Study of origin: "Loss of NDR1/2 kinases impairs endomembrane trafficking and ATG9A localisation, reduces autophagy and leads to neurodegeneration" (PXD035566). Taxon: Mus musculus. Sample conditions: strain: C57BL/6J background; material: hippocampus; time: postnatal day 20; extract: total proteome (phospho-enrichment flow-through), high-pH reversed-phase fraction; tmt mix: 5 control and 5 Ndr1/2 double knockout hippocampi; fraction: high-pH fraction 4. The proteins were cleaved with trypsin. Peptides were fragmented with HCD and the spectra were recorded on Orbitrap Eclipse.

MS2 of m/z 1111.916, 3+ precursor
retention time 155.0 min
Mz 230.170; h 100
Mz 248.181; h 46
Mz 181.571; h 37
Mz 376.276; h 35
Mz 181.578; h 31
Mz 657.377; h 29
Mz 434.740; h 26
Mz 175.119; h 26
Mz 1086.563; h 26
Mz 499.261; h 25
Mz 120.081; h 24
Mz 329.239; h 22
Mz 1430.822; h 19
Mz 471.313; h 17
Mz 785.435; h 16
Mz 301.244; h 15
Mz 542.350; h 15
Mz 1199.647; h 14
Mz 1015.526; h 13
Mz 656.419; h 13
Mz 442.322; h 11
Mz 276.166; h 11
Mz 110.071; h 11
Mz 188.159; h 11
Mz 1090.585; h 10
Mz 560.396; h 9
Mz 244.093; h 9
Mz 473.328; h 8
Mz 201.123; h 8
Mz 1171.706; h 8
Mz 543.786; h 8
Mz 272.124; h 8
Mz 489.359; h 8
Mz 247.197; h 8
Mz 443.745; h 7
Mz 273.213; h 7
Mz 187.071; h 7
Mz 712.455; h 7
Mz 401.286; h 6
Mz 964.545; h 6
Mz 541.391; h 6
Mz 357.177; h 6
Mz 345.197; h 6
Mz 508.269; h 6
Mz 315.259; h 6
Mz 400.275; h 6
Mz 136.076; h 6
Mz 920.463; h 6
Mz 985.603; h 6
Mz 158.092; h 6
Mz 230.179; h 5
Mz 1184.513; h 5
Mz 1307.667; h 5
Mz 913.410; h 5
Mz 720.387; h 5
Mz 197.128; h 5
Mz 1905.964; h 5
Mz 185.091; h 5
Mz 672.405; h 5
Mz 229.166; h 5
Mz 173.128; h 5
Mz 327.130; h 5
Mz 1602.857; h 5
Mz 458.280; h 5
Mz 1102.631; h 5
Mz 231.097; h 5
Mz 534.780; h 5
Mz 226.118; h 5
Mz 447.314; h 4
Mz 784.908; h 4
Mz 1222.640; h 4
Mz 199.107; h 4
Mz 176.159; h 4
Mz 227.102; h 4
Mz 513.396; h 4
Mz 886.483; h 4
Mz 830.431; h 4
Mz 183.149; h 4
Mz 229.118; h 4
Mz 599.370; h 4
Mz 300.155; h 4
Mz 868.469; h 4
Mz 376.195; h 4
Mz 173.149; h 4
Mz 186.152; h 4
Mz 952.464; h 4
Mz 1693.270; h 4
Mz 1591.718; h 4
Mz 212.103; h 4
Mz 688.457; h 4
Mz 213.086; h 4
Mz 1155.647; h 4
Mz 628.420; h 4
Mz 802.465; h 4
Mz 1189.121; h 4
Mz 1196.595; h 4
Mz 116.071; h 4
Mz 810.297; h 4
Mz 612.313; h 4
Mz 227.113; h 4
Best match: (+229.16)-VLVDM(+15.99)SRVQDDEVGDGTTSVTVLAAELLR (0.90)
Modifications: a TMT 6/10/11-plex tag on the N-terminus and oxidation on M5
Molecular formula: C138[13C]4H242N37[15N]O51S
Share of listed intensity explained: 29%
Bond coverage: 12 of 28
Taxon: Mus musculus
Residues the ladder does not order: M5-S6, R7-V13, G14-D15, G16-T18, S19-V20, T21-L23, A24-E26
Peak identities: y1+ (175.119) | y3+ (401.286) | y6+ (672.405) | y9+ (985.603) | y11+ (1171.706) | y14+ (1430.822) | y16+ (1602.857) | y23++ (1222.640) | b1+ (329.239) | b2+ (442.322) | b3+ (541.391) | b4+ (656.419) | b15++ (952.464) | y1-NH3+ (158.092) | b5-H2O+ (785.435) | a1+ (301.244) | a3+ (513.396) | a4+ (628.420) | parent-CH4SO+++ (1090.585) | cleaved tag (230.170)